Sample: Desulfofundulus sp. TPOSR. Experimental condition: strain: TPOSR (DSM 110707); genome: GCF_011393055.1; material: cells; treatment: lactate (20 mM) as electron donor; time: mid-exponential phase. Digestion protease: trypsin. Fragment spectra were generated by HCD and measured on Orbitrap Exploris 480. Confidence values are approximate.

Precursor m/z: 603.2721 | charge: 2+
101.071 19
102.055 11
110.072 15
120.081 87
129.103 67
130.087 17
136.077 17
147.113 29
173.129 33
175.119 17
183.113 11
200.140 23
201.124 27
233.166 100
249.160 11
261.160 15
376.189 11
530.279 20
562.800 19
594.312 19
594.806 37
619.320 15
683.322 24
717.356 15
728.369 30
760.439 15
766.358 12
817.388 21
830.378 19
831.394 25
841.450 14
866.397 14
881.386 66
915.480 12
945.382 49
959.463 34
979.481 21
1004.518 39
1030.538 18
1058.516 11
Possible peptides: {"FIDM(+15.99)GFNAM(+15.99)K": "90%"}
Chemical formula: C53H80N12O16S2; Theoretical neutral mass: 1204.5257 Da; Error: +3.3 ppm; Matched intensity: 47%; Bonds covered: 4 of 9; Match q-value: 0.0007; Neutral mass: 1204.530 Da
Assigned peaks: a2 (233.17), imm(F) (120.08), y1-18 (129.10), y8-64 (881.39), y8 (945.38), y1 (147.11), y6 (683.32), y1-17 (130.09), y6-64 (619.32), b2 (261.16), y7-64 (766.36), b3 (376.19)